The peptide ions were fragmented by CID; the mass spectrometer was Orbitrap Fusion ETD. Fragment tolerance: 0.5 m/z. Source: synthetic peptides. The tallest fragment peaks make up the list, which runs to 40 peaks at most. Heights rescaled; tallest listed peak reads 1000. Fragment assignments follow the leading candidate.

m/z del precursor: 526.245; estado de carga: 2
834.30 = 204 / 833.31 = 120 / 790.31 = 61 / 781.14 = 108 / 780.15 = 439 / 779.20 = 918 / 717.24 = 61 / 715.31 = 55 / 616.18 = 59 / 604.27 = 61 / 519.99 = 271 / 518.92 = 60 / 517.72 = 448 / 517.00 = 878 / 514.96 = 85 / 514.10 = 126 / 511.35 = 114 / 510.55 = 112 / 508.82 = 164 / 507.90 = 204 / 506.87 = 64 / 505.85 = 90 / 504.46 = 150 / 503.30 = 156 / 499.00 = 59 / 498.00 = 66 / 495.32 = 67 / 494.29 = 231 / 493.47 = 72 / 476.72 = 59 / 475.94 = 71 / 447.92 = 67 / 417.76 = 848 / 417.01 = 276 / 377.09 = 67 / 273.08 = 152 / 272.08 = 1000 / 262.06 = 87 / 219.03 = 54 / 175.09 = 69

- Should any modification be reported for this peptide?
  Yes. Modification(s): oxidation on M1.

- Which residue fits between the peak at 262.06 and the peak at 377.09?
  They sit 115.03 apart, and that matches aspartate (D) (residue mass 115.03).

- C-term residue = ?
  R, that is, arginine.

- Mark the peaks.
  y1 +R at 175.09; y2 +S at 262.06; y3 +D at 377.09; y5 +QV at 604.27; y7 +TQ at 833.31; y7 2+ at 417.01; b2 +M[+15.9949]A at 219.03; b4 +TQ at 447.92; b7 +QVD at 790.31; y6-NH3 at 715.31; precursor-H2O 2+ at 517.00

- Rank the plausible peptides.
  M[+15.9949]ATQQVDSR
Conf.: 99%